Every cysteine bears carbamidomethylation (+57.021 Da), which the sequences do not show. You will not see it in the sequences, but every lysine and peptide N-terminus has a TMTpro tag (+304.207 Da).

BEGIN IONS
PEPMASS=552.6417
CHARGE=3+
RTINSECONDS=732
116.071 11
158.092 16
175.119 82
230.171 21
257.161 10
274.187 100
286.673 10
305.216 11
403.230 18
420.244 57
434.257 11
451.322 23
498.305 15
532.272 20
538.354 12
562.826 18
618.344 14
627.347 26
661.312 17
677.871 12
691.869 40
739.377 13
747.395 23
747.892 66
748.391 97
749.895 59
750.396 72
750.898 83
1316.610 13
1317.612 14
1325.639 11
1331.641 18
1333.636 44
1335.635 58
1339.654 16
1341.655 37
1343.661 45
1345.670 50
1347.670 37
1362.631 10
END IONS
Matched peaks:
- 175.119: y1
- 274.187: y2
- 403.230: y3
- 532.272: y4
- 661.312: y5
- 434.257: b1
- 498.305: b3++
- 562.826: b4++
- 627.347: b5++
- 691.869: b6++
- 158.092: y1-NH3
- 257.161: y2-NH3
- 618.344: b5-H2O++
- 305.216: intact tag
Potential peptides:
* EKEEEEVR | confident
Mods: only the fixed ones
Elemental formula: C58[13C]14H120N14[15N]4O25
Mass error: +0.6 ppm
Share of listed intensity explained: 30%
Bond coverage: 6 of 7
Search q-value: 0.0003
Protein: DnaJ homolog subfamily C member 2 (DNAJC2, Q99543)
Order taken from the database: K2-E3

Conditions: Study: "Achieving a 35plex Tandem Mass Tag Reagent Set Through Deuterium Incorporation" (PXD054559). organism=Homo sapiens. Conditions of this sample: material: cells. Digested with trypsin. MS2 fragmentation method: HCD.